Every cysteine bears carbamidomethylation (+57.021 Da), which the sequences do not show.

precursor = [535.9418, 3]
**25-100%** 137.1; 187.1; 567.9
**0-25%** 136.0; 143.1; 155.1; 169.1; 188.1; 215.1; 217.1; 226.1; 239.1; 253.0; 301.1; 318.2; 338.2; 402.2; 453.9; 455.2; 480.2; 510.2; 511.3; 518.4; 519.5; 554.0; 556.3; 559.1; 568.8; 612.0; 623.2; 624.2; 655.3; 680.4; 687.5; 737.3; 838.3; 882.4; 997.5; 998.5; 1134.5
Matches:
#1 TLEQHDNIVTHYK[Label:13C(6)15N(2)], probability 99%
PTMs: a heavy SILAC label on K13
Formula: C64[13C]6H108N18[15N]2O23
Theoretical neutral mass: 1604.8038 Da
Precursor error: -0.2 ppm
Intensity explained: 65%
Protein: General vesicular transport factor p115 (USO1, O60763)
Location: 644-656
Species: Homo sapiens
Observed mass: 1604.804 Da
Assignments: 187.1 a2 | 567.9 y9^2 | 137.1 y1-H2O | 318.2 y2 | 556.3 y4 | 455.2 y3 | 155.1 y1 | 655.3 y5 | 215.1 b2 | 1134.5 y9 | 997.5 y8 | 687.5 y11-H2O^2 | 998.5 y8 13C | 301.1 y2-NH3 | 838.3 b7 | 136.0 imm(Y) | 882.4 y7

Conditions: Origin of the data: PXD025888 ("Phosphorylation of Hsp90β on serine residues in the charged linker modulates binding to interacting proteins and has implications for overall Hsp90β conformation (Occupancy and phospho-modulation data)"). Taxonomy: Homo sapiens. Acquisition instrument: Orbitrap Fusion. Low-resolution MS/MS; allow 0.5 m/z on fragment masses.